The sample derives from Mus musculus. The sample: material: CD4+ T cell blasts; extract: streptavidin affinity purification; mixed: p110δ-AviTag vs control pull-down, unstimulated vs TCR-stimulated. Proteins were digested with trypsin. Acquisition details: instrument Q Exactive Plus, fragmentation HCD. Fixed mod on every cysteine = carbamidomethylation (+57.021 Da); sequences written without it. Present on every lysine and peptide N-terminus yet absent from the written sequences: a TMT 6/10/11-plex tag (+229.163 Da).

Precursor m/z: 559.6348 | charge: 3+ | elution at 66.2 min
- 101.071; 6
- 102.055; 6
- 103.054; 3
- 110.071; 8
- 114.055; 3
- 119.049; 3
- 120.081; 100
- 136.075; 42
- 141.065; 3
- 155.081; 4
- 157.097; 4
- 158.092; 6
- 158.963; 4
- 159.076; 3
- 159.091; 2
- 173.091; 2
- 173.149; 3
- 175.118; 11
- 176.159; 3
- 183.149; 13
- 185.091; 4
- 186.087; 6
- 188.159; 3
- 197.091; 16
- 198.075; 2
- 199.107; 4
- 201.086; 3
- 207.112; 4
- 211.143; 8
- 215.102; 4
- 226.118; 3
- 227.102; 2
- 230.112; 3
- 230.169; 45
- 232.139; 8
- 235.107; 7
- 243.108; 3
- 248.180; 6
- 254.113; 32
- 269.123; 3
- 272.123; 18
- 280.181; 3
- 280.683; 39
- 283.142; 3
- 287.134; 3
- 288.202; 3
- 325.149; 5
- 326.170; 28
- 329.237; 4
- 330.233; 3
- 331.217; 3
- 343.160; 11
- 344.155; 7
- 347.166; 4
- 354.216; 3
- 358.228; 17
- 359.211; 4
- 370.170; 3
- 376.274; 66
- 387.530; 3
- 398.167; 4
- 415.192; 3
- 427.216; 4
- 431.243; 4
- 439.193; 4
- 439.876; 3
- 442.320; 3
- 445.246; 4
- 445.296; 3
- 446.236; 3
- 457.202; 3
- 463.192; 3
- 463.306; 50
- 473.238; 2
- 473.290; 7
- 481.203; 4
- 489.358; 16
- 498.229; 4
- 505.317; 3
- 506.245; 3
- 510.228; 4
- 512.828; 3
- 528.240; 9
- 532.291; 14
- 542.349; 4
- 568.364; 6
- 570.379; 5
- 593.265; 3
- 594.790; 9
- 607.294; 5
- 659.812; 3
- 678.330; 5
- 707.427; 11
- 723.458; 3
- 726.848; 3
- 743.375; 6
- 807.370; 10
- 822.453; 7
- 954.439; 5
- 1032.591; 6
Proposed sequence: EM[+15.9949]TAEFYALK
Estimated confidence: firm
Modifications: oxidation on M2
Molecular formula: C71[13C]8H123N13[15N]2O22S
Precursor mass error: -4.2 ppm
Share of listed intensity explained: 36%
Bond coverage: 8 of 9
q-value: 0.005
Protein match: Transformation/transcription domain-associated protein (Trrap, Q80YV3)
Organism: Mus musculus
Observed mass: 1675.883 Da
Stretches of unproven order: Y7-A8
Peak identities: imm(E) = 102.055, imm(F) = 120.081, imm(Y) = 136.075, whole tag = 230.169, a1+ = 331.217, b1+ = 359.211, y1+ = 376.274, y2+ = 489.358, b2+ = 506.245, b3+ = 607.294, b4+ = 678.330, y4+ = 723.458, b5-CH4SO+ = 743.375, b5+ = 807.370, b6+ = 954.439